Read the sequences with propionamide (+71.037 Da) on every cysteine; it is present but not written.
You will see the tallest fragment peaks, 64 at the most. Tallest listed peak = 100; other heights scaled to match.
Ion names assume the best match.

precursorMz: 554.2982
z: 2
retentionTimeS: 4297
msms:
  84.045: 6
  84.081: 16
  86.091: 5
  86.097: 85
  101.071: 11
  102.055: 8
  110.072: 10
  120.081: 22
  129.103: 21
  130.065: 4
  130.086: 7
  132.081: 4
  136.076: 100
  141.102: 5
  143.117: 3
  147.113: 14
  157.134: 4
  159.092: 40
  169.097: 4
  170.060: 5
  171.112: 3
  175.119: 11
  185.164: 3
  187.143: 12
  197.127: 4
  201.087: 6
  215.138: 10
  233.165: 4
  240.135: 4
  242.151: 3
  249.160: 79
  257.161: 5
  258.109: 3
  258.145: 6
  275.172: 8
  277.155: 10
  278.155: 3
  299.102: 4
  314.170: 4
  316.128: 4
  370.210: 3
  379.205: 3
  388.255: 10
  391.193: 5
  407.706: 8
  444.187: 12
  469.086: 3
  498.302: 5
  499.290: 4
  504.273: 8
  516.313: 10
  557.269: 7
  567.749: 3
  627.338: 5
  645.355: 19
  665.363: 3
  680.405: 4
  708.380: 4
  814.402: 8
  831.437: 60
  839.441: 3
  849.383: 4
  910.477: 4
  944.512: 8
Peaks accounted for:
mz,ion
84.045,imm. E-H2O
84.081,imm. K-NH3
86.097,imm. L/I
101.071,imm. Q
102.055,imm. E
129.103,y1-H2O
130.086,y1-NH3
136.076,imm. Y
147.113,y1
159.092,imm. W
242.151,int. QL
249.160,a2
257.161,y2-H2O
258.109,int. EQ
258.145,y2-NH3
275.172,y2
277.155,b2
316.128,int. WE
370.210,int. QLQ
388.255,y3
407.706,y6-NH3++
444.187,int. WEQ
498.302,y4-H2O
499.290,y4-NH3
516.313,y4
557.269,int. LWEQ
627.338,y5-H2O
645.355,y5
814.402,y6-NH3
831.437,y6
944.512,y7
Rank 1: YLWEQLQK (confidence 99%)
PTMs: none
Monoisotopic mass: 1106.5760 Da
Mass error: +5.2 ppm
Matched intensity: 77%
Backbone bonds with an ion: 7 of 7
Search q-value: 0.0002
Observed mass: 1106.582 Da
Stretches of unproven order: none

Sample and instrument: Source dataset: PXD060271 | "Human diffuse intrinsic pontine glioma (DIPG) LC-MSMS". Sample organism: Homo sapiens. The digest was prepared with trypsin. How were the spectra acquired? On Q Exactive HF, using HCD.